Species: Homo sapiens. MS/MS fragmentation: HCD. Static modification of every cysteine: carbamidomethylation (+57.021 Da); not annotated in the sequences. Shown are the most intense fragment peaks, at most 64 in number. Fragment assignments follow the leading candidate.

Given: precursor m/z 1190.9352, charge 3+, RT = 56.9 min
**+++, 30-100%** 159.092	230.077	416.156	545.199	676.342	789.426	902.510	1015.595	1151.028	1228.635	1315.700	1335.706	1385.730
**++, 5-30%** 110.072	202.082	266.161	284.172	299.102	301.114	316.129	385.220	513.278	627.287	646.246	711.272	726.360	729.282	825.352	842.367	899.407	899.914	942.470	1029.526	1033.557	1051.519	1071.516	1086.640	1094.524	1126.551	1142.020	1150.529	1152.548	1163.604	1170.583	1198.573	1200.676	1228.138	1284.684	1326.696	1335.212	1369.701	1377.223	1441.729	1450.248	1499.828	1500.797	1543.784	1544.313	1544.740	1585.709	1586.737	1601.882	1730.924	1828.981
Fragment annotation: 110.072 is immonium H, 159.092 is immonium W, 202.082 is int(DN-CO), 230.077 is int(DN), 266.161 is y2-H2O, 284.172 is y2, 301.114 is int(ADN), 316.129 is int(WE), 385.220 is y3, 513.278 is y4, 676.342 is y5, 789.426 is y6, 902.510 is y7, 1015.595 is y8, 1086.640 is y9, 1163.604 is y20 2+, 1200.676 is y10, 1228.138 is y21 2+, 1228.635 is y21 2+ iso1, 1284.684 is y22 2+, 1315.700 is y11, 1326.696 is y23-NH3 2+, 1335.212 is y23 2+, 1335.706 is y23 2+ iso1, 1369.701 is y12-NH3, 1377.223 is y24-NH3 2+, 1385.730 is y24 2+, 1441.729 is y25-NH3 2+, 1450.248 is y25 2+, 1499.828 is y13, 1828.981 is y16
Assignment: VRN[+0.9840]DWETTIENFHVVETLADNAIIIYQTHK, probability 0.55; alternatively VR[+0.9840]NDWETTIENFHVVETLADNAIIIYQTHK, probability 0.40
The peaks do not settle the modification site.
From protein: Ceramide transfer protein (CERT1, Q9Y5P4)
Organism: Homo sapiens
Precursor neutral mass: 3569.784 Da